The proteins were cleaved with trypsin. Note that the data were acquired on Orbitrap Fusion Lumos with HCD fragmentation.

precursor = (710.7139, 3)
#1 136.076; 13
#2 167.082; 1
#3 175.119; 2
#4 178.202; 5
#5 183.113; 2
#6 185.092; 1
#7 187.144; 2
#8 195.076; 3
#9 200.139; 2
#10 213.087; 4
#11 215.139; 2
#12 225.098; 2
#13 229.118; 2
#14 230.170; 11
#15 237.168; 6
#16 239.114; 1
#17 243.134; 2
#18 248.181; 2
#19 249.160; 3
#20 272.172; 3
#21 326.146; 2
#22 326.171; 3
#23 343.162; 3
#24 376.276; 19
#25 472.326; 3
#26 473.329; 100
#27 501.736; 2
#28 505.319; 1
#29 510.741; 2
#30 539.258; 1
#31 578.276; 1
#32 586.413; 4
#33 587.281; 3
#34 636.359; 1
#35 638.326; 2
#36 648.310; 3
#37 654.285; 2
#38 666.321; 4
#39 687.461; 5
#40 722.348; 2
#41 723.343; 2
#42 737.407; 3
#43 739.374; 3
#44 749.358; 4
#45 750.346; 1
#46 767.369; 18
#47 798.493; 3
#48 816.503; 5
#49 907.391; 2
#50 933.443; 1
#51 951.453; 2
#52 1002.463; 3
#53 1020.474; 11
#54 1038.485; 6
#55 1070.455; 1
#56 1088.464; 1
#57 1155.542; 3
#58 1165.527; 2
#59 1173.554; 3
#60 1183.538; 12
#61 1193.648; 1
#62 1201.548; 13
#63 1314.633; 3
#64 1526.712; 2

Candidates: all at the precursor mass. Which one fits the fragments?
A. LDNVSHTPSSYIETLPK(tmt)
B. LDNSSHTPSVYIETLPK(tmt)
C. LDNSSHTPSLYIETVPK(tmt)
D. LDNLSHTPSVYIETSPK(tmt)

Answer: A
Matched b and y ions stand at 15 for A, 13 for B, 6 for C and 5 for D.

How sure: secure
Peak identities: 473.329 y2+, 376.276 y1+, 767.369 b7+, 1201.548 b11+, 136.076 immonium Y, 1183.538 b11-H2O+, 230.170 whole tag, 1020.474 b10-H2O+, 1038.485 b10+, 237.168 y2++, 687.461 y4+, 816.503 y5+, 749.358 b7-H2O+, 586.413 y3+, 666.321 b6+, 1173.554 a11+, 343.162 b3+, 1314.633 b12+, 648.310 b6-H2O+, 798.493 y5-H2O+, 739.374 a7+, 638.326 a6+, 326.146 int(SHT), 951.453 b9+, 229.118 b2+, 215.139 int(TL), 1526.712 b14-H2O+, 187.144 int(TL-CO), 225.098 int(SH), 243.134 int(IE), 722.348 b13++, 510.741 b10-H2O++, 167.082 int(PS-H2O), 239.114 int(HT), 185.092 int(PS), 933.443 b9-H2O+, 750.346 b7-NH3+